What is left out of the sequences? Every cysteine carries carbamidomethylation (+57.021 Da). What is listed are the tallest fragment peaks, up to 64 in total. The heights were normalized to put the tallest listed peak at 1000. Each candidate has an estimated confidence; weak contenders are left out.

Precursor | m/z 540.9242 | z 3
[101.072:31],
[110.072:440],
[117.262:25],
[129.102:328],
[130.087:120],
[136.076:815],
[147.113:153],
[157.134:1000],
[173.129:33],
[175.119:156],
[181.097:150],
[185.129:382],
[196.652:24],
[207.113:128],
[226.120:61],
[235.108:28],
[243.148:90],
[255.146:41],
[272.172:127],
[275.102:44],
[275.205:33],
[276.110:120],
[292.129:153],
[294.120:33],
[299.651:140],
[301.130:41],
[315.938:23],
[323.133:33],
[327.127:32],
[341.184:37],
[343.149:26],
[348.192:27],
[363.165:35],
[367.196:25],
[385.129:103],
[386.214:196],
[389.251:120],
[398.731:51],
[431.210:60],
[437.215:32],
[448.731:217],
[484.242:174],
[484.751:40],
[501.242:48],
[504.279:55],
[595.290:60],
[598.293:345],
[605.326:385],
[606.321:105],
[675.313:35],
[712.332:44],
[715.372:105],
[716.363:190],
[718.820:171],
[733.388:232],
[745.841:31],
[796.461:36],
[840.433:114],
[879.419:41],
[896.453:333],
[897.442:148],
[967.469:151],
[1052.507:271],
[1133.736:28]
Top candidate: ALSCHPDKNPDNPR (confidence 0.99)
Modified residues: only the fixed ones; Formula: C66H105N23O23S; Calculated mass: 1619.7474 Da; Precursor mass error: +2.1 ppm; Bonds covered: 10 of 13; From protein: DnaJ homolog subfamily C member 17 (DNAJC17, Q9NVM6); Position in protein: 35-48; Taxon: Homo sapiens; Measured neutral mass: 1619.751 Da
Peaks accounted for: H immonium at 110.072, a2+ at 157.134, y1+ at 175.119, b2+ at 185.129, y2-NH3+ at 255.146, y2+ at 272.172, y5++ at 299.651, internal PDK at 341.184, internal SCH at 385.129, y3+ at 386.214, y4+ at 501.242, y10++ at 595.290, y5+ at 598.293, y6+ at 712.332, y12++ at 718.820, y7+ at 840.433, y9+ at 1052.507
Apparently also in the isolation window: LAYQTDNKK (2+, m/z 540.79): y1+ at 147.113, y2+ at 275.205, b3+ at 348.192, y3+ at 389.251, y4+ at 504.279, y5+ at 605.326, y6+ at 733.388, y7+ at 896.453

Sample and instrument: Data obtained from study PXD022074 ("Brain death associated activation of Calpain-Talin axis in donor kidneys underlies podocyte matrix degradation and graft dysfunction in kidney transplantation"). The sample originates from Homo sapiens. Experimental condition: run type: fraction series; material: kidney cortex biopsy, pooled; fraction: gel slice 16. Protease: trypsin. Source instrument: Q Exactive HF.